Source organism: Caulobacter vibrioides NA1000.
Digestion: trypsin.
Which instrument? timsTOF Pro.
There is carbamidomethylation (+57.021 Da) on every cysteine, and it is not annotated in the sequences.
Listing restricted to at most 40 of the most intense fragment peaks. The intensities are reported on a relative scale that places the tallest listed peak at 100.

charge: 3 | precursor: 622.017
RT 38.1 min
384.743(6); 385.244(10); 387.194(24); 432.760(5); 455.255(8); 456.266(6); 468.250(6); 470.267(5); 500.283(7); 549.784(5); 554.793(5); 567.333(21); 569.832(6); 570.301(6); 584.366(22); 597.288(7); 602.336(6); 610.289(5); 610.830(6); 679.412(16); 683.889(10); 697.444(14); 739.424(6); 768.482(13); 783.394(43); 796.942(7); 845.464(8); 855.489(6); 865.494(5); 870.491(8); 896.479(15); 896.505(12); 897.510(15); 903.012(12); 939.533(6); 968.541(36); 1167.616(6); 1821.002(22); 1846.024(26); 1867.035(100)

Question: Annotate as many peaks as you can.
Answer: 584.366 y_5, 697.444 y_6, 768.482 y_7, 384.743 y_7^2, 897.510 y_8, 569.832 y_11^2, 739.424 y_14^2, 387.194 b_3, 500.283 b_4, 783.394 b_7, 896.479 b_8, 1167.616 b_11, 796.942 b_15^2, 845.464 b_16^2, 567.333 y_5-17, 597.288 PEGLAE internal

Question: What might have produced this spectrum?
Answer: RTEIPEGLAEALGVRPR
Confidence in the match: almost certain, 99%

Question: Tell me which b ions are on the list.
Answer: b3, b4, b7, b8, b11, b15 and b16.

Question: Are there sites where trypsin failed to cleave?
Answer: Number missed: 1, directly after R1.

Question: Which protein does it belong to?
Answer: Uncharacterized isomerase CC_3221 (CC_3221, Q9A3I3), residues 123 to 139.